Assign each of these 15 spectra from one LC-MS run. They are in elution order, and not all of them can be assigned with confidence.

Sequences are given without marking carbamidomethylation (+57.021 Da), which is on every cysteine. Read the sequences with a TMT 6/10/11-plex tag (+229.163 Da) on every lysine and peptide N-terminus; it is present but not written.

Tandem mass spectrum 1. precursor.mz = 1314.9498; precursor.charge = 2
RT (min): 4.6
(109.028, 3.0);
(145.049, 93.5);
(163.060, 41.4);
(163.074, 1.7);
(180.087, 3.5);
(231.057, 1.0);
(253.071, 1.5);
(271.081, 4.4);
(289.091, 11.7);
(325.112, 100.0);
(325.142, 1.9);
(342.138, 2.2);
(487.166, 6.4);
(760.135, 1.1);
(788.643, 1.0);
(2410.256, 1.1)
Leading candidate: none found

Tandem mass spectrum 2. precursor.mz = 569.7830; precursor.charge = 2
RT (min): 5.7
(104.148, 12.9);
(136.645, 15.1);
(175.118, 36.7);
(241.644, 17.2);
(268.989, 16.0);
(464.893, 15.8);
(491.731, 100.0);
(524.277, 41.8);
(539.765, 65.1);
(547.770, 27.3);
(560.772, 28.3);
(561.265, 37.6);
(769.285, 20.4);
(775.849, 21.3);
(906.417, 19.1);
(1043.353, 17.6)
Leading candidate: unidentified

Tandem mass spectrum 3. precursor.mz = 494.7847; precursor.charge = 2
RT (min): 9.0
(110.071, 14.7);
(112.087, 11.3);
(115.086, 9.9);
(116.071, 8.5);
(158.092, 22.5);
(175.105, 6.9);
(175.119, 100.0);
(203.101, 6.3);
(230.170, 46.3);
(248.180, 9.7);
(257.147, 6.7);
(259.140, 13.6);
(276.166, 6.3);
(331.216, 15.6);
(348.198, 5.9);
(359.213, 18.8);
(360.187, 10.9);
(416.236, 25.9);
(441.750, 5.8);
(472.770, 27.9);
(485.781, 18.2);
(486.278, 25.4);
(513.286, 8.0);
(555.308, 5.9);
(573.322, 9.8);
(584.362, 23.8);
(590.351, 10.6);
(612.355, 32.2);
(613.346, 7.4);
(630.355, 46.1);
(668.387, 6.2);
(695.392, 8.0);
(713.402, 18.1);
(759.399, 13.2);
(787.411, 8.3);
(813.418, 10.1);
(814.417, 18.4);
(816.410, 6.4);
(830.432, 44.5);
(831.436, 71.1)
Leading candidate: EGPVTTR
ID confidence: fairly confident
Precursor mass error: -0.4 ppm
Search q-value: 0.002
Fragment assignments:
(110.071, 14.7) ?;
(112.087, 11.3) R-NH3 immonium;
(115.086, 9.9) ?;
(116.071, 8.5) ?;
(158.092, 22.5) y1-NH3;
(175.105, 6.9) ?;
(175.119, 100.0) y1;
(203.101, 6.3) int. TT;
(230.170, 46.3) tag ion;
(248.180, 9.7) ?;
(257.147, 6.7) ?;
(259.140, 13.6) y2-NH3;
(276.166, 6.3) y2;
(331.216, 15.6) a1;
(348.198, 5.9) ?;
(359.213, 18.8) b1;
(360.187, 10.9) y3-NH3;
(416.236, 25.9) b2;
(441.750, 5.8) ?;
(472.770, 27.9) ?;
(485.781, 18.2) precursor-H2O^2;
(486.278, 25.4) ?;
(513.286, 8.0) b3;
(555.308, 5.9) ?;
(573.322, 9.8) ?;
(584.362, 23.8) a4;
(590.351, 10.6) ?;
(612.355, 32.2) b4;
(613.346, 7.4) ?;
(630.355, 46.1) y6;
(668.387, 6.2) ?;
(695.392, 8.0) b5-H2O;
(713.402, 18.1) b5;
(759.399, 13.2) ?;
(787.411, 8.3) ?;
(813.418, 10.1) ?;
(814.417, 18.4) ?;
(816.410, 6.4) ?;
(830.432, 44.5) ?;
(831.436, 71.1) ?

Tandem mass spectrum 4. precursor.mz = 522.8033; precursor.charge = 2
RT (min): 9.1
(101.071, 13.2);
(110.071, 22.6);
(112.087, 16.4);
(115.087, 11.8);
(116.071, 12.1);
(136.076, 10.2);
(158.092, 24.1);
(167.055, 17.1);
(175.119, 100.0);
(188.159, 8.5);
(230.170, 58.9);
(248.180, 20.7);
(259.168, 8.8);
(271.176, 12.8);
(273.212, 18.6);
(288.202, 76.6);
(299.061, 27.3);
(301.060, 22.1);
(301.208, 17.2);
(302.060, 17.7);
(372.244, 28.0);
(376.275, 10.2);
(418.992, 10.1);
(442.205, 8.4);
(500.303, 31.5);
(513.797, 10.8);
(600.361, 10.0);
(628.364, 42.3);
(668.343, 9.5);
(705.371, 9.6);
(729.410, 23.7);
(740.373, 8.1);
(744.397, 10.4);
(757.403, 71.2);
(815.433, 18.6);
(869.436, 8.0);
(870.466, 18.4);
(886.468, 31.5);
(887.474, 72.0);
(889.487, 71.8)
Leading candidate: AAQQEIR
ID confidence: tentative
Could also be: AAQQELR (tentative)
Leucine and isoleucine cannot be told apart here.
Fragment assignments for the leading candidate:
(101.071, 13.2) Q immonium;
(110.071, 22.6) ?;
(112.087, 16.4) R-NH3 immonium;
(115.087, 11.8) ?;
(116.071, 12.1) ?;
(136.076, 10.2) ?;
(158.092, 24.1) y1-NH3;
(167.055, 17.1) ?;
(175.119, 100.0) y1;
(188.159, 8.5) ?;
(230.170, 58.9) tag ion;
(248.180, 20.7) ?;
(259.168, 8.8) ?;
(271.176, 12.8) y2-NH3;
(273.212, 18.6) a1;
(288.202, 76.6) y2;
(299.061, 27.3) ?;
(301.060, 22.1) ?;
(301.208, 17.2) b1;
(302.060, 17.7) ?;
(372.244, 28.0) b2;
(376.275, 10.2) ?;
(418.992, 10.1) ?;
(442.205, 8.4) ?;
(500.303, 31.5) b3;
(513.797, 10.8) precursor-H2O^2;
(600.361, 10.0) ?;
(628.364, 42.3) b4;
(668.343, 9.5) ?;
(705.371, 9.6) ?;
(729.410, 23.7) a5;
(740.373, 8.1) b5-NH3;
(744.397, 10.4) y6;
(757.403, 71.2) b5;
(815.433, 18.6) ?;
(869.436, 8.0) ?;
(870.466, 18.4) ?;
(886.468, 31.5) ?;
(887.474, 72.0) ?;
(889.487, 71.8) ?

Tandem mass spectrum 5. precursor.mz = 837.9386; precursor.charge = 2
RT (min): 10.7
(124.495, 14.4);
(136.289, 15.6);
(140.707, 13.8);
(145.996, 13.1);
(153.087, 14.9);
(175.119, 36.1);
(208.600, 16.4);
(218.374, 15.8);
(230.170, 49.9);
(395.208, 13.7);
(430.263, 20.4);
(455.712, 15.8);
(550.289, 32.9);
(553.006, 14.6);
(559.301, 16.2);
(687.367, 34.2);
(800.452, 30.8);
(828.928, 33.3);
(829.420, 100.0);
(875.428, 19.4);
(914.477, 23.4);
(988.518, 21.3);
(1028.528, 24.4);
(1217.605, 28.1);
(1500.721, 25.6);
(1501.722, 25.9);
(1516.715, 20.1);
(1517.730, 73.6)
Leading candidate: NNTQINNASNISR
ID confidence: fairly confident
Precursor mass error: -1.3 ppm
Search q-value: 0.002
Fragment assignments:
(124.495, 14.4) ?;
(136.289, 15.6) ?;
(140.707, 13.8) ?;
(145.996, 13.1) ?;
(153.087, 14.9) ?;
(175.119, 36.1) y1;
(208.600, 16.4) ?;
(218.374, 15.8) ?;
(230.170, 49.9) tag ion;
(395.208, 13.7) ?;
(430.263, 20.4) a2;
(455.712, 15.8) ?;
(550.289, 32.9) ?;
(553.006, 14.6) ?;
(559.301, 16.2) b3;
(687.367, 34.2) b4;
(800.452, 30.8) b5;
(828.928, 33.3) precursor-H2O^2;
(829.420, 100.0) precursor-NH3^2;
(875.428, 19.4) y8;
(914.477, 23.4) b6;
(988.518, 21.3) y9;
(1028.528, 24.4) b7;
(1217.605, 28.1) y11;
(1500.721, 25.6) ?;
(1501.722, 25.9) ?;
(1516.715, 20.1) ?;
(1517.730, 73.6) ?

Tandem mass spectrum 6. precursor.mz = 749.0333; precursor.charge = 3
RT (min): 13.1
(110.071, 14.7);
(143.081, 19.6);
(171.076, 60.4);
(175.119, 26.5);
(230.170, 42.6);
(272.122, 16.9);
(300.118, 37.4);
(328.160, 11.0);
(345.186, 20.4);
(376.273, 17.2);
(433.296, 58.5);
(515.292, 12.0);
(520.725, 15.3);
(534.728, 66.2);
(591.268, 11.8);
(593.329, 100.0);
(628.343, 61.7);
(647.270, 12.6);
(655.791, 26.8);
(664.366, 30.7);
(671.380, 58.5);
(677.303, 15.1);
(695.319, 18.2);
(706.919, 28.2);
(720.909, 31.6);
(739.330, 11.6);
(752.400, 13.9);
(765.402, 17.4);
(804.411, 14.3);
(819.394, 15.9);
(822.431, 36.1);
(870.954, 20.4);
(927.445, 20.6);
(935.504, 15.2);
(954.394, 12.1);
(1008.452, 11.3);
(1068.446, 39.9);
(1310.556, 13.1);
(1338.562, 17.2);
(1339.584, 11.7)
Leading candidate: unassigned

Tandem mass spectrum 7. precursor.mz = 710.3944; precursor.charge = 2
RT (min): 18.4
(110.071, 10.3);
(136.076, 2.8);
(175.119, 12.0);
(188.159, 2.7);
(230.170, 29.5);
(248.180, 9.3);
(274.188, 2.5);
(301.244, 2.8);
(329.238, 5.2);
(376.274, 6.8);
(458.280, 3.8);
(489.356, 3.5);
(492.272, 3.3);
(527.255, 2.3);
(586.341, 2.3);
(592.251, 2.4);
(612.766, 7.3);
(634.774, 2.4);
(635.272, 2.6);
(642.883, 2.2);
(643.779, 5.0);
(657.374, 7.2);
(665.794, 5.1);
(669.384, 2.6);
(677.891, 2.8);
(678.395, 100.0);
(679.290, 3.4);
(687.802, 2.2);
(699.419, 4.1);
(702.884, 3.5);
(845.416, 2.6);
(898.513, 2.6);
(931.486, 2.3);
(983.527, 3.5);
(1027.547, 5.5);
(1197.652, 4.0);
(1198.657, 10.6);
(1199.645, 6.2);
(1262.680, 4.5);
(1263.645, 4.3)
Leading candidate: VEQLSNM[Oxidation]VVR
ID confidence: fairly confident
Precursor mass error: -0.8 ppm
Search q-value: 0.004
Fragment assignments:
(110.071, 10.3) ?;
(136.076, 2.8) ?;
(175.119, 12.0) y1;
(188.159, 2.7) ?;
(230.170, 29.5) tag ion;
(248.180, 9.3) ?;
(274.188, 2.5) y2;
(301.244, 2.8) a1;
(329.238, 5.2) b1;
(376.274, 6.8) ?;
(458.280, 3.8) b2;
(489.356, 3.5) ?;
(492.272, 3.3) ?;
(527.255, 2.3) ?;
(586.341, 2.3) b3;
(592.251, 2.4) ?;
(612.766, 7.3) ?;
(634.774, 2.4) ?;
(635.272, 2.6) ?;
(642.883, 2.2) ?;
(643.779, 5.0) ?;
(657.374, 7.2) ?;
(665.794, 5.1) ?;
(669.384, 2.6) ?;
(677.891, 2.8) ?;
(678.395, 100.0) precursor-CH4SO^2;
(679.290, 3.4) ?;
(687.802, 2.2) ?;
(699.419, 4.1) b4;
(702.884, 3.5) ?;
(845.416, 2.6) ?;
(898.513, 2.6) y8-CH4SO;
(931.486, 2.3) ?;
(983.527, 3.5) ?;
(1027.547, 5.5) y9-CH4SO;
(1197.652, 4.0) ?;
(1198.657, 10.6) ?;
(1199.645, 6.2) ?;
(1262.680, 4.5) ?;
(1263.645, 4.3) ?

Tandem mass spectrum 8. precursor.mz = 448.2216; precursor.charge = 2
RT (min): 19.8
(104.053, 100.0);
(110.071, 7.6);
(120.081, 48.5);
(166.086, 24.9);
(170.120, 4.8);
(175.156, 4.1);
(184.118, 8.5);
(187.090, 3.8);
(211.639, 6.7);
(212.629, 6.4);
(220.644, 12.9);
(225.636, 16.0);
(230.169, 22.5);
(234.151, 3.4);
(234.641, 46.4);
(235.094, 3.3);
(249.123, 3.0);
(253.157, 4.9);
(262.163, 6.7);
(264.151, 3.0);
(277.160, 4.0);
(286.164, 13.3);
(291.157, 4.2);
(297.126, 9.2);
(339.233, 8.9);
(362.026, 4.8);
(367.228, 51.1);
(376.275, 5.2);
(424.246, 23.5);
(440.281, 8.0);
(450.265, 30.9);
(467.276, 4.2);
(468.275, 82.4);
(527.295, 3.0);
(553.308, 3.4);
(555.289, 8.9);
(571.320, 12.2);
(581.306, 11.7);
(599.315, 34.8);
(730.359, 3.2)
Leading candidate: unidentified

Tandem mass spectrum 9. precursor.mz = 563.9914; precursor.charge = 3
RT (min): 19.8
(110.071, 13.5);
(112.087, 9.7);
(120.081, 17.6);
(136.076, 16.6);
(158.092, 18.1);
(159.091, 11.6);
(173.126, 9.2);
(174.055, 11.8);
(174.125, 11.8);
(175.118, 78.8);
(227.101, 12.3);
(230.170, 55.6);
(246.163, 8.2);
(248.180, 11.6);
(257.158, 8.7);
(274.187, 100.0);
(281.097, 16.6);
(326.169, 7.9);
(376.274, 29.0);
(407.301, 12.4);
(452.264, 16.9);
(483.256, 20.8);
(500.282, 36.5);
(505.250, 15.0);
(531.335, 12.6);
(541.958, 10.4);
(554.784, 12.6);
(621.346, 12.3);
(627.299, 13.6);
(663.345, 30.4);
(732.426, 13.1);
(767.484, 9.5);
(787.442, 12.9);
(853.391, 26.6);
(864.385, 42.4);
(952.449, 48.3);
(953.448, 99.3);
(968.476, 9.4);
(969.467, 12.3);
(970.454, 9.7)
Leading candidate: RFAALDGSVQQLR
ID confidence: tentative
Fragment assignments:
(110.071, 13.5) ?;
(112.087, 9.7) R-NH3 immonium;
(120.081, 17.6) F immonium;
(136.076, 16.6) ?;
(158.092, 18.1) y1-NH3;
(159.091, 11.6) ?;
(173.126, 9.2) ?;
(174.055, 11.8) ?;
(174.125, 11.8) ?;
(175.118, 78.8) y1;
(227.101, 12.3) ?;
(230.170, 55.6) tag ion;
(246.163, 8.2) ?;
(248.180, 11.6) ?;
(257.158, 8.7) ?;
(274.187, 100.0) ?;
(281.097, 16.6) ?;
(326.169, 7.9) ?;
(376.274, 29.0) ?;
(407.301, 12.4) ?;
(452.264, 16.9) b6^2;
(483.256, 20.8) ?;
(500.282, 36.5) ?;
(505.250, 15.0) ?;
(531.335, 12.6) ?;
(541.958, 10.4) ?;
(554.784, 12.6) ?;
(621.346, 12.3) ?;
(627.299, 13.6) ?;
(663.345, 30.4) ?;
(732.426, 13.1) ?;
(767.484, 9.5) ?;
(787.442, 12.9) y7;
(853.391, 26.6) ?;
(864.385, 42.4) ?;
(952.449, 48.3) ?;
(953.448, 99.3) ?;
(968.476, 9.4) ?;
(969.467, 12.3) ?;
(970.454, 9.7) ?

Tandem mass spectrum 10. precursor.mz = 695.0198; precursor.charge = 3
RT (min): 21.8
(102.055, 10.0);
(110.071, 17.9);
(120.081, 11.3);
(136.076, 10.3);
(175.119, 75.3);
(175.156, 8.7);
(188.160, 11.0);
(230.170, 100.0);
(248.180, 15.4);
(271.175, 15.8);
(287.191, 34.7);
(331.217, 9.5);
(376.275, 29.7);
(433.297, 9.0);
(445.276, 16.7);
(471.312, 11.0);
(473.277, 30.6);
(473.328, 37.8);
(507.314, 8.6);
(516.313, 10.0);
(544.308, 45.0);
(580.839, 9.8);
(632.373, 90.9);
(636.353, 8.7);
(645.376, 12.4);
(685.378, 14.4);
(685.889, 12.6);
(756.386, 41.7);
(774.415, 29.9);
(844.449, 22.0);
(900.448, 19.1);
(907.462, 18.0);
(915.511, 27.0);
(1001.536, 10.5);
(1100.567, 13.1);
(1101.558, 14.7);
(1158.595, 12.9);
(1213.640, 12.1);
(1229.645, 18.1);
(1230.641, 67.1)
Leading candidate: ASSLGEICEPSSEMK
ID confidence: fairly confident
Precursor mass error: -0.2 ppm
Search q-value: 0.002
Fragment assignments:
(102.055, 10.0) E immonium;
(110.071, 17.9) ?;
(120.081, 11.3) ?;
(136.076, 10.3) ?;
(175.119, 75.3) ?;
(175.156, 8.7) ?;
(188.160, 11.0) ?;
(230.170, 100.0) tag ion;
(248.180, 15.4) ?;
(271.175, 15.8) ?;
(287.191, 34.7) ?;
(331.217, 9.5) ?;
(376.275, 29.7) y1;
(433.297, 9.0) ?;
(445.276, 16.7) ?;
(471.312, 11.0) ?;
(473.277, 30.6) ?;
(473.328, 37.8) ?;
(507.314, 8.6) y2;
(516.313, 10.0) ?;
(544.308, 45.0) ?;
(580.839, 9.8) ?;
(632.373, 90.9) ?;
(636.353, 8.7) y3;
(645.376, 12.4) b5;
(685.378, 14.4) ?;
(685.889, 12.6) ?;
(756.386, 41.7) ?;
(774.415, 29.9) b6;
(844.449, 22.0) ?;
(900.448, 19.1) ?;
(907.462, 18.0) y6;
(915.511, 27.0) ?;
(1001.536, 10.5) ?;
(1100.567, 13.1) ?;
(1101.558, 14.7) ?;
(1158.595, 12.9) ?;
(1213.640, 12.1) ?;
(1229.645, 18.1) ?;
(1230.641, 67.1) ?

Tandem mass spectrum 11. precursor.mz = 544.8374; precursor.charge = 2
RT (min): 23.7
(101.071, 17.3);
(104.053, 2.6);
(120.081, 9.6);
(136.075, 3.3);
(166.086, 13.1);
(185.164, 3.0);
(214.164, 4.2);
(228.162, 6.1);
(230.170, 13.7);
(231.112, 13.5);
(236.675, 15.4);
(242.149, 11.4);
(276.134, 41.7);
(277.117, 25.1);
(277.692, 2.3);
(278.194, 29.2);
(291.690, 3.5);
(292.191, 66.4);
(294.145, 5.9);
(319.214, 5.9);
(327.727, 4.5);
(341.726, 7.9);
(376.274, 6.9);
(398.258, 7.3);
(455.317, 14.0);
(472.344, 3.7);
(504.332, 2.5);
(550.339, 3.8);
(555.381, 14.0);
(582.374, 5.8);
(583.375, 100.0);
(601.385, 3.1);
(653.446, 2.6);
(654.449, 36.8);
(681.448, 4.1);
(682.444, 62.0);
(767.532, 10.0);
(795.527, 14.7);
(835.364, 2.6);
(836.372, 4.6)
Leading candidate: unassigned

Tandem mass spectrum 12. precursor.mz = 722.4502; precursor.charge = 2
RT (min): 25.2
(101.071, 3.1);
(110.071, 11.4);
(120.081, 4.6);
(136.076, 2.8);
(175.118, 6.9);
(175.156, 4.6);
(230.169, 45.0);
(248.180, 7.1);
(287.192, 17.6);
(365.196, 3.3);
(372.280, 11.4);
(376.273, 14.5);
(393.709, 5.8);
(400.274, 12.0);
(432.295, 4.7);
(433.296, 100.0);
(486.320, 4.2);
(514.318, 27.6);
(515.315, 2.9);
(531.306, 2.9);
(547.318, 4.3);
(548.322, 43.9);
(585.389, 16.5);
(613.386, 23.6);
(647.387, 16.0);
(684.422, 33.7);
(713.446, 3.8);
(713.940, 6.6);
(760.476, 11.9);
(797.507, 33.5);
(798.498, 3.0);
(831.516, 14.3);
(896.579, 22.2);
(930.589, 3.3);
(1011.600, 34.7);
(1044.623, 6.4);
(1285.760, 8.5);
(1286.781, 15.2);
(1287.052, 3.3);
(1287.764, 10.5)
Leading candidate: GINVGIGEVK
ID confidence: leaning
Fragment assignments:
(101.071, 3.1) ?;
(110.071, 11.4) ?;
(120.081, 4.6) ?;
(136.076, 2.8) ?;
(175.118, 6.9) ?;
(175.156, 4.6) ?;
(230.169, 45.0) tag ion;
(248.180, 7.1) ?;
(287.192, 17.6) b1;
(365.196, 3.3) ?;
(372.280, 11.4) a2;
(376.273, 14.5) y1;
(393.709, 5.8) ?;
(400.274, 12.0) b2;
(432.295, 4.7) ?;
(433.296, 100.0) ?;
(486.320, 4.2) a3;
(514.318, 27.6) b3;
(515.315, 2.9) ?;
(531.306, 2.9) ?;
(547.318, 4.3) ?;
(548.322, 43.9) ?;
(585.389, 16.5) a4;
(613.386, 23.6) b4;
(647.387, 16.0) ?;
(684.422, 33.7) ?;
(713.446, 3.8) precursor-H2O^2;
(713.940, 6.6) precursor-NH3^2;
(760.476, 11.9) ?;
(797.507, 33.5) ?;
(798.498, 3.0) ?;
(831.516, 14.3) y6;
(896.579, 22.2) ?;
(930.589, 3.3) y7;
(1011.600, 34.7) ?;
(1044.623, 6.4) y8;
(1285.760, 8.5) ?;
(1286.781, 15.2) ?;
(1287.052, 3.3) ?;
(1287.764, 10.5) ?

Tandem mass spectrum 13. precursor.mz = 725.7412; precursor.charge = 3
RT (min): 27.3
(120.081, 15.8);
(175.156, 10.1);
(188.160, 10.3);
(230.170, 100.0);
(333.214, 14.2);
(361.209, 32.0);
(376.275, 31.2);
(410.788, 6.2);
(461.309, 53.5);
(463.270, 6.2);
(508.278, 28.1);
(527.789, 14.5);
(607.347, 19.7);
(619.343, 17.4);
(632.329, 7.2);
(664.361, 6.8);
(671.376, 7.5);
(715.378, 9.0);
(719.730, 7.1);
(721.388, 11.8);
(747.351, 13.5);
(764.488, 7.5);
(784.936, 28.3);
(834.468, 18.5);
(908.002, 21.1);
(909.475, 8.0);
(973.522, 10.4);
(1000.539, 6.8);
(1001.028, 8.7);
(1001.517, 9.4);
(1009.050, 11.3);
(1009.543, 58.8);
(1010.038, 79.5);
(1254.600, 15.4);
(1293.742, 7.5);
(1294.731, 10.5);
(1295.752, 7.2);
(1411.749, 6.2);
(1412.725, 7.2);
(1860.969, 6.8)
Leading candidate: unidentified

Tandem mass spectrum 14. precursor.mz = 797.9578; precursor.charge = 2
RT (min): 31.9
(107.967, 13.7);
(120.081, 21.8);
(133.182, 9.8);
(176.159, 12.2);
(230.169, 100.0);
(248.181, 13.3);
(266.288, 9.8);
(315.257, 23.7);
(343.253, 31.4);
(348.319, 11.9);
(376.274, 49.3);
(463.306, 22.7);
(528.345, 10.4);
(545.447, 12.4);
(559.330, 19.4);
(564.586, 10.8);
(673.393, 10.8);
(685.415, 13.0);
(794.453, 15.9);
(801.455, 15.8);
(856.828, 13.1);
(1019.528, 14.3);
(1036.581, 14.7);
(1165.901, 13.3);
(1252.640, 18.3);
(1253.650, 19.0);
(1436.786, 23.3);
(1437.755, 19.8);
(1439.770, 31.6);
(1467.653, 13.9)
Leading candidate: ISELESMLSK
ID confidence: leaning
Fragment assignments:
(107.967, 13.7) ?;
(120.081, 21.8) ?;
(133.182, 9.8) ?;
(176.159, 12.2) ?;
(230.169, 100.0) tag ion;
(248.181, 13.3) ?;
(266.288, 9.8) ?;
(315.257, 23.7) a1;
(343.253, 31.4) b1;
(348.319, 11.9) ?;
(376.274, 49.3) y1;
(463.306, 22.7) y2;
(528.345, 10.4) ?;
(545.447, 12.4) ?;
(559.330, 19.4) b3;
(564.586, 10.8) ?;
(673.393, 10.8) ?;
(685.415, 13.0) ?;
(794.453, 15.9) y5;
(801.455, 15.8) b5;
(856.828, 13.1) ?;
(1019.528, 14.3) b7;
(1036.581, 14.7) y7;
(1165.901, 13.3) ?;
(1252.640, 18.3) ?;
(1253.650, 19.0) ?;
(1436.786, 23.3) ?;
(1437.755, 19.8) ?;
(1439.770, 31.6) ?;
(1467.653, 13.9) ?

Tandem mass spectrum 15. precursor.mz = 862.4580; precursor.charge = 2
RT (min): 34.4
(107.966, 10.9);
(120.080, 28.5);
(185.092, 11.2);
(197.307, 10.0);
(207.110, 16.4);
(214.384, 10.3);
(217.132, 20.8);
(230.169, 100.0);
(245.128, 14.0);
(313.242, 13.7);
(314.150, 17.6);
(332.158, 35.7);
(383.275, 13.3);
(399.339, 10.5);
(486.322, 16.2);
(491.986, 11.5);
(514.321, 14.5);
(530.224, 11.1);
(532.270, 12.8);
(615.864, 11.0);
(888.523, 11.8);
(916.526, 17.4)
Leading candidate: not identified

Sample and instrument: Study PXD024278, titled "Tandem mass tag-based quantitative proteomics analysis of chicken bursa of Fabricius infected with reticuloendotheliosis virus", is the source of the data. Sample: Gallus gallus. Sample details: strain: specific-pathogen-free chicken; material: bursa of Fabricius; fraction: 5. Protein cleavage by trypsin. Instrument = Q Exactive Plus; fragmentation = HCD.